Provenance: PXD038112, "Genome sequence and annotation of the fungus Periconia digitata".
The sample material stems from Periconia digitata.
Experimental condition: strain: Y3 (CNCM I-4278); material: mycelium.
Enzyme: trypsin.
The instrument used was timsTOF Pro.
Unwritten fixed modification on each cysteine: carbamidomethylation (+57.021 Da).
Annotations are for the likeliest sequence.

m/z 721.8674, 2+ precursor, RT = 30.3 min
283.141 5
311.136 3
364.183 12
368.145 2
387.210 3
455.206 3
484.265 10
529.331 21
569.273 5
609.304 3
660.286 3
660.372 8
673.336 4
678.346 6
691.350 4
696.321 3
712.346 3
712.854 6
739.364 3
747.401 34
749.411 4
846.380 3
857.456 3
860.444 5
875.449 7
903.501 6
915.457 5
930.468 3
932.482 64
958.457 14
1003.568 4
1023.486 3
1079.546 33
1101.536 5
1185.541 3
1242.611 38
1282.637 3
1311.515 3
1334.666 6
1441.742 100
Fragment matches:
y5	529.331
y6 +M	660.372
y7 +S	747.401
y8 +Q	875.449
y9 +G	932.482
y10 +F	1079.546
y11 +Y	1242.611
y12^2 +L	678.346
b3 +SLY	364.183
b6 +FGQ	696.321
y8-H2O	857.456
y9-NH3	915.457
prec-H2O^2	712.854
int YF-CO	283.141
int YF	311.136
Putative IDs: {"SLYFGQSMPATIK": "99%"}
Mods: none
Chemical formula: C66H103N15O19S
Calculated mass: 1441.7275 Da
Intensity explained: 55%
Protein: Aminomethyltransferase (PDIGIT_LOCUS7318, A0A9W4UDL8)
Species: Periconia digitata
Observed mass: 1441.720 Da
Stretches of unproven order: P9-K13